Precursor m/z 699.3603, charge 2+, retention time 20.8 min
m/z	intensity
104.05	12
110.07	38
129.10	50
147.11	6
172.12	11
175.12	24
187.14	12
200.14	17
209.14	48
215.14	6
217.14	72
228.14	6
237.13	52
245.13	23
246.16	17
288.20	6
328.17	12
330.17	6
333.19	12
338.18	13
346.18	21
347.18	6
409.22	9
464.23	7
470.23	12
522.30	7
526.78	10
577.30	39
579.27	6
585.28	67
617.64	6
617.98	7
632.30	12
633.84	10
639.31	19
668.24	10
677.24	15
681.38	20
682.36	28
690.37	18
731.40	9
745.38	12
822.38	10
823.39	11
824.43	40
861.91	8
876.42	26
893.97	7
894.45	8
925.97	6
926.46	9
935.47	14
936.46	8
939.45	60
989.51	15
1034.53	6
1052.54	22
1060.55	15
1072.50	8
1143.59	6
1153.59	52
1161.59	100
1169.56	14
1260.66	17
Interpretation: HVTAIMLSPDASR
Certainty: 90%
Alternatives: -
Modified residues: none; Elemental formula: C59H100N18O19S; Precursor error: -5.2 ppm; Share of listed intensity explained: 33%; Measured neutral mass: 1396.706 Da; Order not shown by the fragments: S8-D10, A11-S12
Fragment assignments:
mz,ion
1161.59,y11
237.13,b2
209.14,a2
110.07,Imm-H
876.42,y8
175.12,y1
1260.66,y12
989.51,y9
1060.55,y10
338.18,b3
333.19,y3
104.05,Imm-M
745.38,y7
632.30,y6
409.22,b4
522.30,b5
1143.59,y11-18
Likely also present: MITIDGKYTEAR [z=2] - b2 245.13, y2 246.16, b3 346.18, y5 639.31, y7 824.43, y8 939.45, y9 1052.54, y10 1153.59

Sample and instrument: The sample is from Akkermansia muciniphila ATCC BAA-835. Recorded for this sample: strain: MucT (ATCC BAA-835); material: cells; medium: basal medium; treatment: vehicle control; time: 21 h. The peptides result from digestion with trypsin. MS/MS on Orbitrap Exploris 480, fragmentation by HCD.